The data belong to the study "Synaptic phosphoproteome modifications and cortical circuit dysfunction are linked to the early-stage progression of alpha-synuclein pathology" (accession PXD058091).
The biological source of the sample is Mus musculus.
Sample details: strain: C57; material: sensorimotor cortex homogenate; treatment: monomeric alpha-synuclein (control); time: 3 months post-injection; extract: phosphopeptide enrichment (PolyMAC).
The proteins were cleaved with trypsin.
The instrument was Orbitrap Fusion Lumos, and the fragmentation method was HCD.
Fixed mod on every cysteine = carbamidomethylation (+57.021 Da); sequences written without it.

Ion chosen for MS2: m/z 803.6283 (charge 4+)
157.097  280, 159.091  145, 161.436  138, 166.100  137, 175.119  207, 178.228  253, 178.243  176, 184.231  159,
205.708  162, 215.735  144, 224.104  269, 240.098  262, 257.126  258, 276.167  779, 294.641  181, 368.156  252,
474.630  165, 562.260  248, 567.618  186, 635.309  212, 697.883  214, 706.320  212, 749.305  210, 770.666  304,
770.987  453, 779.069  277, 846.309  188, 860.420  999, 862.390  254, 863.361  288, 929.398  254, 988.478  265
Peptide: QQQQQQQQQQSQQQSQQQQPQSSQGTR (prob. 0.60)
Precursor neutral mass: 3210.484 Da
Assigned peaks:
157.097  280 ?, 159.091  145 ?, 161.436  138 ?, 166.100  137 ?, 175.119  207 y_1, 178.228  253 ?, 178.243  176 ?, 184.231  159 ?,
205.708  162 ?, 215.735  144 ?, 224.104  269 ?, 240.098  262 b_2-NH3, 257.126  258 b_2, 276.167  779 y_2, 294.641  181 ?, 368.156  252 b_3-NH3,
474.630  165 ?, 562.260  248 ?, 567.618  186 ?, 635.309  212 y_6, 697.883  214 ?, 706.320  212 ?, 749.305  210 ?, 770.666  304 ?,
770.987  453 ?, 779.069  277 ?, 846.309  188 ?, 860.420  999 y_8, 862.390  254 ?, 863.361  288 ?, 929.398  254 ?, 988.478  265 y_9